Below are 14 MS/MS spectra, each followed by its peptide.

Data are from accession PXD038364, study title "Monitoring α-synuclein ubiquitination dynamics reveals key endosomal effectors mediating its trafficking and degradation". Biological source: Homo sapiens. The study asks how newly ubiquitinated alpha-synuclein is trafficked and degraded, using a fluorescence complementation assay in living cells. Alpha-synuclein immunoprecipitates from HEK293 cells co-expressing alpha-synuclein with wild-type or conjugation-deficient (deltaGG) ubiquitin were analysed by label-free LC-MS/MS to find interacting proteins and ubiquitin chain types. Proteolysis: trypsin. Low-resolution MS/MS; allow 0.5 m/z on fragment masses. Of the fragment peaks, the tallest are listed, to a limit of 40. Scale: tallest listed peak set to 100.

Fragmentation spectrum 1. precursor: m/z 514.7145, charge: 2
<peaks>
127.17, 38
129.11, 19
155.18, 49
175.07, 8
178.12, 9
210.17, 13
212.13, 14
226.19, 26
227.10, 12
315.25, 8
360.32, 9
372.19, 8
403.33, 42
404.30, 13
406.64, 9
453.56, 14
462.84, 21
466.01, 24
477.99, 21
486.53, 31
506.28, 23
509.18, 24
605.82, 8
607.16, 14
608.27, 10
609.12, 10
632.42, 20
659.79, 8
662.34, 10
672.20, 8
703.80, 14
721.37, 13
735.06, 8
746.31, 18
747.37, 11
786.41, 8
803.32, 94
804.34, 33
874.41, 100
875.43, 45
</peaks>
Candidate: GPAGNNDC[+125.0477]R (prob. 0.90)
Marked peaks:
127.17 → a2
155.18 → b2
175.07 → y1
226.19 → b3
403.33 → y2
404.30 → y2 M+1
486.53 → y8++
632.42 → y4
746.31 → y5
747.37 → y5 M+1
786.41 → y6-NH3
803.32 → y6
804.34 → y6 M+1
874.41 → y7
875.43 → y7 M+1

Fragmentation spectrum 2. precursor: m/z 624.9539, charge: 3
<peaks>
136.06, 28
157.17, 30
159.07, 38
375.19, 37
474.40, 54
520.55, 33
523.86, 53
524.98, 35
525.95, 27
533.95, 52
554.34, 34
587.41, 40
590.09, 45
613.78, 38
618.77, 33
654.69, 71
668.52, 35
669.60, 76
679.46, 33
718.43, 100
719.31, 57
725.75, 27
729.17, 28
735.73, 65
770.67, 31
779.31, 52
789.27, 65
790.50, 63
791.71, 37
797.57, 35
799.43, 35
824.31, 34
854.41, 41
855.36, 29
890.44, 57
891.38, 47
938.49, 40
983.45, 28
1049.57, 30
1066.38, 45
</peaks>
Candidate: SSEHINEGETAMLVC[+125.0477]K (prob. 0.90)
Marked peaks:
157.17 → b2-H2O
375.19 → y2
474.40 → y3
554.34 → b5
587.41 → y4
668.52 → b6
718.43 → y5
719.31 → y5 M+1
789.27 → y6
797.57 → b7
854.41 → b8
855.36 → b8 M+1
890.44 → y7
983.45 → b9

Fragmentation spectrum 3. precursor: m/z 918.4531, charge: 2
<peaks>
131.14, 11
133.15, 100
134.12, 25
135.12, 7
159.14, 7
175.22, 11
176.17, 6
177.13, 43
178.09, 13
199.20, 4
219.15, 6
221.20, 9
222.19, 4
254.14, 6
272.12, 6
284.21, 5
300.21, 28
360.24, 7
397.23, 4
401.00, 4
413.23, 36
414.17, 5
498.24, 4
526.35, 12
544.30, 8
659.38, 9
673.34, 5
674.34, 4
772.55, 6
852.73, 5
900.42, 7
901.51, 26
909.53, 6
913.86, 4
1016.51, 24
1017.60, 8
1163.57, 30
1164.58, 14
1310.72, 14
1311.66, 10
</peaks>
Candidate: AC[+125.0477]LIFFDEIDAIGGAR (prob. 0.90)
Marked peaks:
175.22 → y1
272.12 → a2
300.21 → b2
360.24 → y4
413.23 → b3
414.17 → b3 M+1
498.24 → a4
526.35 → b4
544.30 → y6
659.38 → y7
673.34 → b5
772.55 → y8
901.51 → y9
909.53 → prec-H2O++
1016.51 → y10
1017.60 → y10 M+1
1163.57 → y11
1164.58 → y11 M+1
1310.72 → y12
1311.66 → y12 M+1

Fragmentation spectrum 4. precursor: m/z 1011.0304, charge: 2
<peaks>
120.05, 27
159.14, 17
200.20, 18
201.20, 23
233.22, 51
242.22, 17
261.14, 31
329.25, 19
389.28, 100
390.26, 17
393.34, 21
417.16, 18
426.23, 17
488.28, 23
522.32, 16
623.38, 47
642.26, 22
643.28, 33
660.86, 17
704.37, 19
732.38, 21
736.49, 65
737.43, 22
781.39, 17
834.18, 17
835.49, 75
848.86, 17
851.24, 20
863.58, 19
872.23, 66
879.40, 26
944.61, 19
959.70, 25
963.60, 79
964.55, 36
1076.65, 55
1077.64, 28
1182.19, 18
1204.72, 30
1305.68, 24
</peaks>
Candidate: FIQVC[+125.0477]TQLQVLTEAFR (prob. 0.90)
Marked peaks:
233.22 → a2
261.14 → b2
389.28 → b3
390.26 → b3 M+1
393.34 → y3
488.28 → b4
522.32 → y4
623.38 → y5
736.49 → y6
737.43 → y6 M+1
835.49 → y7
872.23 → y14-H2O++
963.60 → y8
964.55 → y8 M+1
1076.65 → y9
1077.64 → y9 M+1
1204.72 → y10
1305.68 → y11

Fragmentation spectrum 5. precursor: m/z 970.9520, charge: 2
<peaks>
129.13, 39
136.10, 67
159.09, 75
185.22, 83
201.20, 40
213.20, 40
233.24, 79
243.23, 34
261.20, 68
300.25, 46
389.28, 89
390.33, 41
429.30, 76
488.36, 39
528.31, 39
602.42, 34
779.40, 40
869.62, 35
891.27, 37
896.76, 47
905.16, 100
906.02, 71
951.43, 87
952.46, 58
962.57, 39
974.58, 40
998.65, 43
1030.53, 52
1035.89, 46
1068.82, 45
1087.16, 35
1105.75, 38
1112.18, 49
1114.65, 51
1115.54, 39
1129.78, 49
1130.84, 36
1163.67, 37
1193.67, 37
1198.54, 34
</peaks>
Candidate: ADIEVAC[+125.0477]YGYEGIDAVK (prob. 0.90)
Marked peaks:
129.13 → y1-H2O
136.10 → immonium Y
159.09 → a2
300.25 → b3
429.30 → b4
528.31 → b5
602.42 → y6
951.43 → y9
952.46 → y9 M+1
1114.65 → y10
1115.54 → y10 M+1

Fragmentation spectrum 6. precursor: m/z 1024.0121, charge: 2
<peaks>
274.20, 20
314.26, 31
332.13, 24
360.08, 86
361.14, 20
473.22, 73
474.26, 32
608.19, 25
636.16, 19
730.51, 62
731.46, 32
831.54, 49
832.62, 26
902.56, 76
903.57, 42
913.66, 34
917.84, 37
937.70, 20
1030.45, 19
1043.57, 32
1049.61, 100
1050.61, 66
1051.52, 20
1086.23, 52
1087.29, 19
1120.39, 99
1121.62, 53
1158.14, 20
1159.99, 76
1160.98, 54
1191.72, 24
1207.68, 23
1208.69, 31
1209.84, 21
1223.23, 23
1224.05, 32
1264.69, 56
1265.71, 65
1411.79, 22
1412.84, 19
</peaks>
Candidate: MC[+125.0477]LYFGSAFATPFLVVR (prob. 0.90)
Marked peaks:
274.20 → y2
332.13 → a2
360.08 → b2
361.14 → b2 M+1
473.22 → b3
608.19 → a4
636.16 → b4
730.51 → y6
731.46 → y6 M+1
831.54 → y7
832.62 → y7 M+1
902.56 → y8
903.57 → y8 M+1
1049.61 → y9
1050.61 → y9 M+1
1207.68 → y11
1264.69 → y12
1411.79 → y13
1412.84 → y13 M+1

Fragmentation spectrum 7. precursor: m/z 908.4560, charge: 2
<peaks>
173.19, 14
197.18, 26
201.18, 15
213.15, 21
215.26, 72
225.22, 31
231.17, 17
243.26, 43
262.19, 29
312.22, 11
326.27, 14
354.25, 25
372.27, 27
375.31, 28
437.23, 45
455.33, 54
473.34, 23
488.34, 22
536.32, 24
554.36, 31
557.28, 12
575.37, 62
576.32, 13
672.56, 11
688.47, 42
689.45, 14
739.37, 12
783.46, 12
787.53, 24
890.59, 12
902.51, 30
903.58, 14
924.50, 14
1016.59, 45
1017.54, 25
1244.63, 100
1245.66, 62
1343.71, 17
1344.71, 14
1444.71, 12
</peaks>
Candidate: ELETVC[+125.0477]NDVLSLLDK (prob. 0.90)
Marked peaks:
215.26 → a2
225.22 → b2-H2O
243.26 → b2
262.19 → y2
354.25 → b3-H2O
372.27 → b3
375.31 → y3
455.33 → b4-H2O
473.34 → b4
488.34 → y4
554.36 → b5-H2O
557.28 → y5-H2O
575.37 → y5
576.32 → y5 M+1
672.56 → y11++
688.47 → y6
689.45 → y6 M+1
787.53 → y7
902.51 → y8
903.58 → y8 M+1
1016.59 → y9
1017.54 → y9 M+1
1244.63 → y10
1245.66 → y10 M+1
1343.71 → y11
1344.71 → y11 M+1
1444.71 → y12

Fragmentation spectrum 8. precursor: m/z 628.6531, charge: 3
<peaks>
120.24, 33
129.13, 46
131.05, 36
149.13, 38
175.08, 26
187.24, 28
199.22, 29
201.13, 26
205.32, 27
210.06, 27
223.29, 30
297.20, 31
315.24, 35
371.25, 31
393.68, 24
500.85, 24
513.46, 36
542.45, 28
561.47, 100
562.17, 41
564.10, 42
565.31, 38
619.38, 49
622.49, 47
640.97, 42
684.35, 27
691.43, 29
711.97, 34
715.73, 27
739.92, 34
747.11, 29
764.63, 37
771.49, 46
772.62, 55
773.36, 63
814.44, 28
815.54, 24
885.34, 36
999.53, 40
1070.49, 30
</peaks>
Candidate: TTHYTPLAC[+125.0477]GSNPLKR (prob. 0.90)
Marked peaks:
175.08 → y1
513.46 → y4
561.47 → y14+++
640.97 → y11++
691.43 → y12++
771.49 → y7
773.36 → y13++
814.44 → b7
885.34 → b8
999.53 → y8
1070.49 → y9

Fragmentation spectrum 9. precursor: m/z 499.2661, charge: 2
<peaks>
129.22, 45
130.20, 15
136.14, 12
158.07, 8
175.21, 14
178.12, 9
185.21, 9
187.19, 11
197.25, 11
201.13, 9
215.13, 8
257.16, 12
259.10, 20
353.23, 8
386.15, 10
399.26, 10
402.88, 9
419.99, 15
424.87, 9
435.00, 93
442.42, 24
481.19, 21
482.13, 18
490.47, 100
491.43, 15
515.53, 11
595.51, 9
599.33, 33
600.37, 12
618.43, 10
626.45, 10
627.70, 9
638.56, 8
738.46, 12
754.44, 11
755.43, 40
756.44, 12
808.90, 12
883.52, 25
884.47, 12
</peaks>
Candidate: EIRPVC[+125.0477]R (prob. 0.90)
Marked peaks:
158.07 → y1-NH3
175.21 → y1
215.13 → a2
386.15 → y2-NH3
399.26 → b3
435.00 → y6++
490.47 → prec-H2O++
595.51 → b5
599.33 → y4
600.37 → y4 M+1
738.46 → y5-NH3
755.43 → y5
756.44 → y5 M+1

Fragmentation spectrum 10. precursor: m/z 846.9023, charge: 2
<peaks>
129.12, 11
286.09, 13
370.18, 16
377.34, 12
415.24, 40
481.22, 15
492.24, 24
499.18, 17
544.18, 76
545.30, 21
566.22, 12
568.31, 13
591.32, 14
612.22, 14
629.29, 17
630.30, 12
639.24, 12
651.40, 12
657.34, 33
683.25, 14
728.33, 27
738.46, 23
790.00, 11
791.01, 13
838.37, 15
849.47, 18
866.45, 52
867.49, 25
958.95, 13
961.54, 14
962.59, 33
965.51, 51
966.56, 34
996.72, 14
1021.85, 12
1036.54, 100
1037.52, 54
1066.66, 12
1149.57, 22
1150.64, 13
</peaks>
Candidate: C[+125.0477]GEEIAVQFVDMVK (prob. 0.90)
Marked peaks:
129.12 → y1-H2O
286.09 → b2
377.34 → y3
415.24 → b3
492.24 → y4
544.18 → b4
545.30 → b4 M+1
591.32 → y5
629.29 → a5
639.24 → b5-H2O
657.34 → b5
728.33 → b6
738.46 → y6
849.47 → y7-NH3
866.45 → y7
867.49 → y7 M+1
965.51 → y8
966.56 → y8 M+1
1036.54 → y9
1037.52 → y9 M+1
1149.57 → y10
1150.64 → y10 M+1

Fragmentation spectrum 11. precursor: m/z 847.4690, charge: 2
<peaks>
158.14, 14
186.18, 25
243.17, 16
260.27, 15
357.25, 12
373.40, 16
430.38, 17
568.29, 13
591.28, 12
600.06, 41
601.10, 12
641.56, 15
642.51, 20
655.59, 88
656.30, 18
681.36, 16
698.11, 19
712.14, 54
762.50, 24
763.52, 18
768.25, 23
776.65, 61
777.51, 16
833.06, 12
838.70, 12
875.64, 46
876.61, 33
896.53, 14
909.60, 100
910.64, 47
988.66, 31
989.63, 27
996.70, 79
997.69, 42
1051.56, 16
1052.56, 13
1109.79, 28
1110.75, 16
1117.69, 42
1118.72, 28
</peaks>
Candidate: NAGNC[+125.0477]LSPAVIVGLLK (prob. 0.90)
Marked peaks:
158.14 → a2
186.18 → b2
243.17 → b3
260.27 → y2
357.25 → b4
373.40 → y3
430.38 → y4
568.29 → b5-NH3
642.51 → y6
681.36 → b6-NH3
768.25 → b7-NH3
838.70 → prec-H2O++
909.60 → y9
910.64 → y9 M+1
996.70 → y10
997.69 → y10 M+1
1052.56 → b10
1109.79 → y11
1110.75 → y11 M+1

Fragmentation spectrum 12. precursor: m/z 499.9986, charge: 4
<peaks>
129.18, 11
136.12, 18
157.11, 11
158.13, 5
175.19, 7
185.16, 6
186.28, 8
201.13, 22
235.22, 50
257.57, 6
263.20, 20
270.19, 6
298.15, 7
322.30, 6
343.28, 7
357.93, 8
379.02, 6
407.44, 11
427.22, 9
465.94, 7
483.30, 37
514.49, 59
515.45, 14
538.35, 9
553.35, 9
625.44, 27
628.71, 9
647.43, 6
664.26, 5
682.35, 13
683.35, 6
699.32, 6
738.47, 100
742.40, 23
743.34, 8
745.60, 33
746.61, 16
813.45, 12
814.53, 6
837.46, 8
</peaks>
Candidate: IREDC[+125.0477]C[+125.0477]PGKPLNVFR (prob. 0.90)
Marked peaks:
157.11 → y1-H2O
175.19 → y1
270.19 → b2
322.30 → y2
465.94 → y8++
514.49 → y9++ or b4
628.71 → y10++
742.40 → b5 or y11++
745.60 → y6
746.61 → y6 M+1

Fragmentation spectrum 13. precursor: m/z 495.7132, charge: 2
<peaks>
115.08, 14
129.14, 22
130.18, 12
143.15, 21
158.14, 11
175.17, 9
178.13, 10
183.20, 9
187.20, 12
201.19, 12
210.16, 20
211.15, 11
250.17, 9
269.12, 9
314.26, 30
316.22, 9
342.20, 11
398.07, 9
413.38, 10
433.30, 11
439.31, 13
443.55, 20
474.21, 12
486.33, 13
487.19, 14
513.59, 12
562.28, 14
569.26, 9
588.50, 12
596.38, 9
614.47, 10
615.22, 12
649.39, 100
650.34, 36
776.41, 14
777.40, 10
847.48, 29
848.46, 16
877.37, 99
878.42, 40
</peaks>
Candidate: IC[+125.0477]SEEER (prob. 0.90)
Marked peaks:
158.14 → y1-NH3
175.17 → y1
314.26 → a2
342.20 → b2
433.30 → y3
439.31 → y6++
562.28 → y4
649.39 → y5
650.34 → y5 M+1
877.37 → y6
878.42 → y6 M+1

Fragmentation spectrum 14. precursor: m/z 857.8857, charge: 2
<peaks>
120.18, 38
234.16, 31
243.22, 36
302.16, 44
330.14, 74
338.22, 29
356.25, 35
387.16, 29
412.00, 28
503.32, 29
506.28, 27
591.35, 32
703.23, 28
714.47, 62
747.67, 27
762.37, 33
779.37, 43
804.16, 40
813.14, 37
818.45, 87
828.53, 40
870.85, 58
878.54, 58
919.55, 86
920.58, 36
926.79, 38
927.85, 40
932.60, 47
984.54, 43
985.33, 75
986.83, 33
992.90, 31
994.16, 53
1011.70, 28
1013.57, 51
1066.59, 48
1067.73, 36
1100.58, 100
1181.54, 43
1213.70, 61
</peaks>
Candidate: TC[+125.0477]GFDFTGAVEDISK (prob. 0.90)
Marked peaks:
120.18 → immonium F
234.16 → y2
302.16 → a2
330.14 → b2
387.16 → b3
506.28 → a4
591.35 → y5
818.45 → y8
919.55 → y9
920.58 → y9 M+1
1066.59 → y10
1067.73 → y10 M+1
1181.54 → y11